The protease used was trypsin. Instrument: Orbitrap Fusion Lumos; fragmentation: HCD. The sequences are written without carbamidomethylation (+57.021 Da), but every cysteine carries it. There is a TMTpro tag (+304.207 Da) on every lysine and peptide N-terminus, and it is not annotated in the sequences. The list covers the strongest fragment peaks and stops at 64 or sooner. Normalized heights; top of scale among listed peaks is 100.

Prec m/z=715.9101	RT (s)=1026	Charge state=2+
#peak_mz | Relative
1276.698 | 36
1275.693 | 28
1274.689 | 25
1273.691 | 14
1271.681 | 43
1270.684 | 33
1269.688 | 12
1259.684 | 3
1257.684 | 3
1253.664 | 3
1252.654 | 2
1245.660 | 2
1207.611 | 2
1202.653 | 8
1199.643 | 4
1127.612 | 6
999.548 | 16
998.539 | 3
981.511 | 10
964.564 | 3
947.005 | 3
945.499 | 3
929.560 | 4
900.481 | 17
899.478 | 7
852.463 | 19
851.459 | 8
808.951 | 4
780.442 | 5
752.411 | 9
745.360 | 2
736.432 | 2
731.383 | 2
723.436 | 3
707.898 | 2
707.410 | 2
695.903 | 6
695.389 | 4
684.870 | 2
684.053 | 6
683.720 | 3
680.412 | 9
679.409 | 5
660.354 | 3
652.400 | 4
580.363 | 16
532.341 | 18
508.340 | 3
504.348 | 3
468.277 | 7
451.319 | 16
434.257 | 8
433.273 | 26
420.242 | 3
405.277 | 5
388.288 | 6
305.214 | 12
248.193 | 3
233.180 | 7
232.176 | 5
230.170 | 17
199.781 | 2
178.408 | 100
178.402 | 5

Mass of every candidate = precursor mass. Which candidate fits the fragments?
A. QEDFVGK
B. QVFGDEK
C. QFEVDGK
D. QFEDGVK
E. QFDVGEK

Result: B, QVFGDEK. Count the b and y ions that match: 4 for A, 11 for B, 4 for C, 3 for D and 5 for E.

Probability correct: 99%
Explained peaks:
  305.214 tag ion
  405.277 a1
  433.273 b1
  451.319 y1
  504.348 a2
  532.341 b2
  580.363 y2
  679.409 b3
  695.389 y3
  736.432 b4
  752.411 y4
  851.459 b5
  899.478 y5
  998.539 y6